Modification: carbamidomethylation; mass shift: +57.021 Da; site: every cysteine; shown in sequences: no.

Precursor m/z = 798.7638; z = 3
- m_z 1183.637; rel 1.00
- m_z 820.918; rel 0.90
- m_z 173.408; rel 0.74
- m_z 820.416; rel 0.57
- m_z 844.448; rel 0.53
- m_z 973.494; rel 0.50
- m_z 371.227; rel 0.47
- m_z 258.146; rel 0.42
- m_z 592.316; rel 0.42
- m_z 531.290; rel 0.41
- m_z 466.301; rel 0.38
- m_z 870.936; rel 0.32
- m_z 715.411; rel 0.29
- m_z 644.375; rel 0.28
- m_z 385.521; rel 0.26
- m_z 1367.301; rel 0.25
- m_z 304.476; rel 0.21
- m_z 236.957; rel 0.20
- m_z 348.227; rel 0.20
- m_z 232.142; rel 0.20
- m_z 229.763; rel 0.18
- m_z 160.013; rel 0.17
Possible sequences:
1) SVALLVATPEETPIEEALDLAGR (prob. 99%)
Modifications: none
Monoisotopic mass: 2393.2690 Da
Cleavages seen: 11 of 22
From protein: Arsenical pump-driving ATPase (arsA3, A0A0D8FSW4)
Precursor neutral mass: 2393.270 Da
Order not shown by the fragments: S1-A3, L5-A7, P9-T12, P13-I14, D19-A21, G22-R23
Assignments: 232.14: y(2), 531.29: y(5), 644.38: y(6), 715.41: y(7), 844.45: y(8), 973.49: y(9), 1183.64: y(11), 592.32: y(11)(2+), 820.42: y(15)(2+), 870.94: y(16)(2+), 258.15: b(3), 371.23: b(4), 466.30: b(5)-H2O, 820.92: y(15)(2+) 13C

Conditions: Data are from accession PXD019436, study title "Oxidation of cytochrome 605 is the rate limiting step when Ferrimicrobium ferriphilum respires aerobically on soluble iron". Derived from Ferrimicrobium acidiphilum DSM 19497. The study asks which respiratory proteins let the acidophilic actinobacterium Ferrimicrobium acidiphilum oxidise extracellular ferrous iron, combining in situ absorbance kinetics on intact cells with genomic and proteomic analysis. For the proteome, a single cell pellet was digested and fractionated offline into 12 fractions, each analysed by LC-MS/MS. Conditions of this sample: strain: DSM 19497; material: cells. Digestion was done with trypsin. Measured on Orbitrap Fusion (HCD).